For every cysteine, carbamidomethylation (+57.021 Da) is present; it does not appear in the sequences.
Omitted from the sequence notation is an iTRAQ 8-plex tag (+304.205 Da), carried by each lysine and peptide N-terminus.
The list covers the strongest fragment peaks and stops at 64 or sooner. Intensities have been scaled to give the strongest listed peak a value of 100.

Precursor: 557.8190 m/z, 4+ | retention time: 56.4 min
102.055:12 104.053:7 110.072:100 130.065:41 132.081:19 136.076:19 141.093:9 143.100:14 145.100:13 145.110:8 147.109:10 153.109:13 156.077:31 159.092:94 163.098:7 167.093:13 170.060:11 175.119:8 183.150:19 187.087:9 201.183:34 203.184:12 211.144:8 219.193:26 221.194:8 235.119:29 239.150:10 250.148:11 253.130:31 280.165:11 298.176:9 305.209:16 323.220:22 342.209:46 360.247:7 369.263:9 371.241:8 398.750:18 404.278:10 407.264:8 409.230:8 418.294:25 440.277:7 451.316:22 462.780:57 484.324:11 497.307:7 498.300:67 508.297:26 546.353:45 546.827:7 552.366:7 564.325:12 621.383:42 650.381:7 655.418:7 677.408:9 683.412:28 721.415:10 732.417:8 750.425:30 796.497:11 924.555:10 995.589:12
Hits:
* LQHIQAPLSWELVRPH [0.99]
Formula: C96[13C]7H162N29[15N]O25
Calculated mass: 2227.2533 Da
Precursor mass error: -2.9 ppm
Source protein: Thiol S-methyltransferase TMT1A (TMT1A, Q9H8H3)
Residues: 222-237
Protein's organism: Homo sapiens
Identified fragments:
156.077 y(1)
253.130 y(2)
409.230 y(3)
508.297 y(4)
621.383 y(5)
750.425 y(6)
418.294 b(1)
546.353 b(2)
683.412 b(3)
342.209 b(3) 2+
796.497 b(4)
398.750 b(4) 2+
924.555 b(5)
462.780 b(5) 2+
995.589 b(6)
498.300 b(6) 2+
546.827 b(7) 2+
235.119 y(2)-H2O
732.417 y(6)-H2O
655.418 a(3)
183.150 int. PL-CO
211.144 int. PL
280.165 int. PLS-H2O
298.176 int. PLS
369.263 int. LVR
102.055 imm. E
110.072 imm. H
159.092 imm. W
305.209 intact tag

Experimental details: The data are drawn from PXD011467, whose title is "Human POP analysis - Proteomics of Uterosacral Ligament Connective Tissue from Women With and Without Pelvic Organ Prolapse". Derived from Homo sapiens. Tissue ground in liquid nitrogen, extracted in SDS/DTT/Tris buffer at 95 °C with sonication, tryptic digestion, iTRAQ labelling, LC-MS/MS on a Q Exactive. Experimental condition: material: uterosacral ligament connective tissue. Protease used: trypsin. Acquisition was done on Q Exactive.